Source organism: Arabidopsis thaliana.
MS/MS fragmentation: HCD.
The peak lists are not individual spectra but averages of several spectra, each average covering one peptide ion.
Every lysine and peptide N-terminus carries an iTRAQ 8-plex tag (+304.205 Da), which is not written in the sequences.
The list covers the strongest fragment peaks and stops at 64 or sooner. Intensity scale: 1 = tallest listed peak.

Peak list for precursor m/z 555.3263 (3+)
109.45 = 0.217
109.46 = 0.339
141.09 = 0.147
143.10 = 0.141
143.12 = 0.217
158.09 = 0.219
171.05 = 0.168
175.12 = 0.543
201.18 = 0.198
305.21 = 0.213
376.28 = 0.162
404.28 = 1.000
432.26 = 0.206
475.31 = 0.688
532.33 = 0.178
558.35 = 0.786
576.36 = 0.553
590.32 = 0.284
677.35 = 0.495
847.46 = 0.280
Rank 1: VATIQGLSGTGSLR, 0.99
Elemental formula: C64[13C]7H126N21[15N]O23
Intensity explained: 77%
Source protein: Aspartate aminotransferase, chloroplastic (ASP5, P46248)
Residues: 146-159
Organism: Arabidopsis thaliana
Order not fixed by the main ion series: I4-Q5, G6-L7, G9-T10, G11-L13
Fragment ions: 158.09 y1-NH3 | 175.12 y1 | 305.21 tag ion | 376.28 a1 | 404.28 b1 | 432.26 y4 | 475.31 b2 | 558.35 b3-H2O | 576.36 b3 | 590.32 y6 | 677.35 y7 | 847.46 y9